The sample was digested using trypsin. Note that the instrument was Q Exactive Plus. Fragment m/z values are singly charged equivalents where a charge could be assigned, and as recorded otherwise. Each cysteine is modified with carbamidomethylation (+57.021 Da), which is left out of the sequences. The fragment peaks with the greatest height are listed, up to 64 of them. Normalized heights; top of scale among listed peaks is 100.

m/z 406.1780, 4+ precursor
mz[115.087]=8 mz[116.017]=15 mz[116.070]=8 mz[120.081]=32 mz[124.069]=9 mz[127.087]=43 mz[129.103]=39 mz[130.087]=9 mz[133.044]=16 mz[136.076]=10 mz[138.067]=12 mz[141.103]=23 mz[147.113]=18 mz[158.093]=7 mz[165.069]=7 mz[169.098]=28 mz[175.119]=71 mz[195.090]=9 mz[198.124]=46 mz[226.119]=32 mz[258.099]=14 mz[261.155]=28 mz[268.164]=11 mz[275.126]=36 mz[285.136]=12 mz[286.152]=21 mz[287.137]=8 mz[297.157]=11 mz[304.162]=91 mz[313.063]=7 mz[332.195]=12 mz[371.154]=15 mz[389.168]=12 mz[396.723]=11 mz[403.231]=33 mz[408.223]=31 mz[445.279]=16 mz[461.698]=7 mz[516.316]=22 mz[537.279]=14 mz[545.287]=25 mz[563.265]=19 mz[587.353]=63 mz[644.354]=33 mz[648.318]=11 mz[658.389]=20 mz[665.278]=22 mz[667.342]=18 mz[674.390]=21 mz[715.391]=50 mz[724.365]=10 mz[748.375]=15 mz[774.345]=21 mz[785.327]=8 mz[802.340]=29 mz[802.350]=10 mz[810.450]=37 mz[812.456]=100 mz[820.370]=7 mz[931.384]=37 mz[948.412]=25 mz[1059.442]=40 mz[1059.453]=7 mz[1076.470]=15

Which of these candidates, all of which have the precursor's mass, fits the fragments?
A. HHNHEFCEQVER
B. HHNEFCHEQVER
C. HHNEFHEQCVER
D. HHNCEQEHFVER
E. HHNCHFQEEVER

C
Matched b and y fragment ions: 9 for A, 8 for B, 13 for C, 7 for D and 7 for E.

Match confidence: 99%
Fragment assignments: 175.119 y1; 304.162 y2; 403.231 y3; 563.265 y4; 820.370 y6; 275.126 b2; 138.067 b2(2+); 389.168 b3; 195.090 b3(2+); 665.278 b5; 802.340 b6; 931.384 b7; 1059.442 b8; 158.093 y1-17; 286.152 y2-18; 287.137 y2-17; 802.350 y6-18; 774.345 a6; 120.081 imm F; 133.044 imm C(cam)